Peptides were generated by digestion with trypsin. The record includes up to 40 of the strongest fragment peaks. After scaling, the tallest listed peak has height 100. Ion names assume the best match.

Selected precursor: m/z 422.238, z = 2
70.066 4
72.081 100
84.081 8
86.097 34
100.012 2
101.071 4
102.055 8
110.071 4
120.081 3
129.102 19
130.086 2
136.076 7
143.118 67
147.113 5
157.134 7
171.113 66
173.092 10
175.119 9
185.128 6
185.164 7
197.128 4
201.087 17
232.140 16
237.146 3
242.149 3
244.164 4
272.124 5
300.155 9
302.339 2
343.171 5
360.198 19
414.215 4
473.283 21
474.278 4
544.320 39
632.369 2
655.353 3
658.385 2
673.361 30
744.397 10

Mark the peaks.
* 72.081 = V immonium
* 143.118 = a2
* 171.113 = b2
* 544.320 = y5
* 86.097 = L/I immonium
* 673.361 = y6
* 473.283 = y4
* 360.198 = y3
* 201.087 = internal AE
* 232.140 = y2
* 744.397 = y7
* 173.092 = internal AE-CO
* 175.119 = y1
* 300.155 = b3
* 102.055 = E immonium
* 157.134 = internal AL-CO
* 185.128 = internal AL
* 272.124 = internal AEA
* 343.171 = y3-NH3
* 101.071 = Q immonium
* 242.149 = internal LQ
* 655.353 = y6-H2O
* 237.146 = y4++

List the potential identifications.
VAEALQGR - very high, 99%

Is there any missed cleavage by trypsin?
None present.

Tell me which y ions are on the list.
y1, y2, y3, y4, y5, y6 and y7.